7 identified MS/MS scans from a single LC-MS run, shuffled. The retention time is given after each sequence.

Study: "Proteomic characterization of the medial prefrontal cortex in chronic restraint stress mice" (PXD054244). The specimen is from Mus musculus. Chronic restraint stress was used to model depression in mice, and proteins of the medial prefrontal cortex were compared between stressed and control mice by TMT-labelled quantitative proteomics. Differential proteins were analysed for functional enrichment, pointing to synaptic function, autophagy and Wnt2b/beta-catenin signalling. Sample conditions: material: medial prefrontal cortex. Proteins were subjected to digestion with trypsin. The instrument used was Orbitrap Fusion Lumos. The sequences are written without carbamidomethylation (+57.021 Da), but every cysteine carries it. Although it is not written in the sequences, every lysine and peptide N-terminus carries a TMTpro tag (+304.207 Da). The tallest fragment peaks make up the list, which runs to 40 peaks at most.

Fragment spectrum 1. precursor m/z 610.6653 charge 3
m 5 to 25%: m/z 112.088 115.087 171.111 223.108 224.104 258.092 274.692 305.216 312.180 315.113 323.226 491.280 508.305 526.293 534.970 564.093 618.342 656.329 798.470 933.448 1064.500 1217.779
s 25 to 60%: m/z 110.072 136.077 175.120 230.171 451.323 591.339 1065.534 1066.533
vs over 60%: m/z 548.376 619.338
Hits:
- EGQPCGVYSPK - almost certain
Peaks accounted for:
136.077,Y immonium
258.092,internal PC
274.692,y2 2+
305.216,whole tag
315.113,internal PCG
451.323,y1
491.280,b2
548.376,y2
591.339,a3
619.338,b3
798.470,y4
933.448,b6
tR = 27.6 min

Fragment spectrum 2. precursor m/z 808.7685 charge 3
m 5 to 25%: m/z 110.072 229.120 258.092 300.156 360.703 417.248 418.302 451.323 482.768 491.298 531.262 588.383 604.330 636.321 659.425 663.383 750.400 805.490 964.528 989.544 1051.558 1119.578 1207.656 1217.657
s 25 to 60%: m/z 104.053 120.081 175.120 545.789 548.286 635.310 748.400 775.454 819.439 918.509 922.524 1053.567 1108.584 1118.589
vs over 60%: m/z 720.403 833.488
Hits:
- WTAGLMSGVVEAVALSPFER - almost certain
Peaks accounted for:
104.053,M immonium
120.081,F immonium
175.120,y1
229.120,internal VE
300.156,internal VEA
491.298,b1
531.262,y4-NH3
548.286,y4
663.383,b3
720.403,b4
748.400,y6
805.490,a5
819.439,y7
833.488,b5
918.509,y8
964.528,b6
989.544,y9
1051.558,b7
1108.584,b8
1118.589,y10
1207.656,b9
1217.657,y11
tR = 60.9 min

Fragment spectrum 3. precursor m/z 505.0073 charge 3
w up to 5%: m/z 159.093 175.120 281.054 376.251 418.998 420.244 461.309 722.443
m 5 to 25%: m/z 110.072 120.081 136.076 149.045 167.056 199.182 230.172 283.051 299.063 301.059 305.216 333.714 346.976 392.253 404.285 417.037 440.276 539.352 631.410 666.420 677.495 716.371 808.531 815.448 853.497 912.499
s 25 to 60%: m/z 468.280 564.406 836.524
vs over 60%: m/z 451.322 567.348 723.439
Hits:
- YVVGLIIK - almost certain
Peaks accounted for:
136.076,Y immonium
305.216,whole tag
451.322,y1
468.280,b1
539.352,a2
564.406,y2
567.348,b2
666.420,b3
677.495,y3
723.439,b4
808.531,a5
836.524,b5
tR = 50.2 min

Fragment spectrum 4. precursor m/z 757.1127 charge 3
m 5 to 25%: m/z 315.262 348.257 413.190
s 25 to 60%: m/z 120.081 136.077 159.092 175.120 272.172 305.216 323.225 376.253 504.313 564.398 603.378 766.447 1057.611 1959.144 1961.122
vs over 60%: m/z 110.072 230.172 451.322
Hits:
- AQVYLCNRPLWLK - almost certain
Peaks accounted for:
136.077,Y immonium
159.092,W immonium
305.216,whole tag
348.257,a1
376.253,b1
451.322,y1
504.313,b2
603.378,b3
766.447,b4
tR = 44.7 min

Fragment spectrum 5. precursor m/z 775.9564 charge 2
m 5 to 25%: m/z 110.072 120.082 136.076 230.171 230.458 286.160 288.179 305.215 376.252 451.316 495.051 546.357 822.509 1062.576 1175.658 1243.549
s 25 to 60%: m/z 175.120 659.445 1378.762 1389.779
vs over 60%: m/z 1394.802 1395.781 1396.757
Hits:
- ALGLYQALQNR - almost certain
Peaks accounted for:
136.076,Y immonium
175.120,y1
305.215,whole tag
376.252,b1
546.357,b3
659.445,b4
822.509,b5
1062.576,y9
1175.658,y10
tR = 44.9 min

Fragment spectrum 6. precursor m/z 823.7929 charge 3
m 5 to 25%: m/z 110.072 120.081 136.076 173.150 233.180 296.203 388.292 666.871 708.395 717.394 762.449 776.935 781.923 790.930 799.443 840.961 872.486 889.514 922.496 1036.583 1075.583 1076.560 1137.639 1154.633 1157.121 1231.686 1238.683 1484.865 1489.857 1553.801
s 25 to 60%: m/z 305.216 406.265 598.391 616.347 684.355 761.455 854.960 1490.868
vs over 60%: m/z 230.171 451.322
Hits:
- TYDKDTTFQYFK - almost certain
Peaks accounted for:
120.081,F immonium
136.076,Y immonium
305.216,whole tag
406.265,b1
451.322,y1
598.391,y2
616.347,b5 2+
666.871,b6 2+
684.355,b3
708.395,b7-H2O 2+
717.394,b7 2+
761.455,y3
781.923,b8-H2O 2+
790.930,b8 2+
854.960,b9 2+
872.486,y4-NH3
889.514,y4
1036.583,y5
1137.639,y6
1231.686,b5
1238.683,y7
tR = 41.0 min

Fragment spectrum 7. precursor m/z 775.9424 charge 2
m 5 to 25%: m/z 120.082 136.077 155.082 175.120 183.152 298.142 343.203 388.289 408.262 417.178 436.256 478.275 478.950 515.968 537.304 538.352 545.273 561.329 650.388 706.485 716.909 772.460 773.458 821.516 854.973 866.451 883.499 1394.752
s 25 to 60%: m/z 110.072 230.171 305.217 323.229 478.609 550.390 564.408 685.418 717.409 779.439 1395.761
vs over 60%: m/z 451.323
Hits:
- MTLESFSK - almost certain
Peaks accounted for:
120.082,F immonium
305.217,whole tag
408.262,a1
436.256,b1
451.323,y1
537.304,b2
538.352,y2
650.388,b3
685.418,y3
772.460,y4
779.439,b4
866.451,b5
883.499,y5-H2O
tR = 42.2 min